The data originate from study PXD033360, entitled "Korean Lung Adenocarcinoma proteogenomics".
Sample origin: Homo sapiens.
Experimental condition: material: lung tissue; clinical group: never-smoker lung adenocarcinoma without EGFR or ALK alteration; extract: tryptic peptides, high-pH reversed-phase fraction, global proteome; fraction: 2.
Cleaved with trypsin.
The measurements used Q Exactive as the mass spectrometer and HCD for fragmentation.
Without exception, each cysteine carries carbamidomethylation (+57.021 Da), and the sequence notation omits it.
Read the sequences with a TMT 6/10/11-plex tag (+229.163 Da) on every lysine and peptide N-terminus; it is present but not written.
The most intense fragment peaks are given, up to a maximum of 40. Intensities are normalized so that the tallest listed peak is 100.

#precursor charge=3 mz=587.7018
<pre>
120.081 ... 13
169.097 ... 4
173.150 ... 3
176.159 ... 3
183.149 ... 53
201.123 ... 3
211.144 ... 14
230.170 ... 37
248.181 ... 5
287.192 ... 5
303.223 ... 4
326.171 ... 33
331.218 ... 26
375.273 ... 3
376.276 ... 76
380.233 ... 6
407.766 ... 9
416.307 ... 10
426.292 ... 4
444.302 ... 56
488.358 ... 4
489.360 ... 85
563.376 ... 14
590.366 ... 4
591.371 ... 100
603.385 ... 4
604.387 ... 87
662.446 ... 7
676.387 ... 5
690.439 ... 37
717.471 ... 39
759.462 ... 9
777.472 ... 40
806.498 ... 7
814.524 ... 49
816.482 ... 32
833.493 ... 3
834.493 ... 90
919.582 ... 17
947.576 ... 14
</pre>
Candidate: TLFVSGLPLDIK - 99%
PTMs: only the fixed ones | Elemental formula: C78[13C]8H143N15[15N]2O21 | Calculated monoisotopic mass: 1760.0854 Da | Share of listed intensity explained: 95% | Backbone bonds with an ion: 11 of 11 | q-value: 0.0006 | Protein match: RNA-binding protein with multiple splicing (RBPMS, Q93062) | Residues the ladder does not order: none
Peak annotations: F immonium 120.081 | internal LP-CO 183.149 | internal LP 211.144 | intact tag 230.170 | a1 303.223 | internal PLD 326.171 | b1 331.218 | y1 376.276 | y5^2 407.766 | a2 416.307 | b2-H2O 426.292 | b2 444.302 | y2 489.360 | a3 563.376 | b3 591.371 | y3 604.387 | a4 662.446 | b4 690.439 | y4 717.471 | b5-H2O 759.462 | b5 777.472 | a6 806.498 | y5 814.524 | b6-H2O 816.482 | b6 834.493 | a7 919.582 | b7 947.576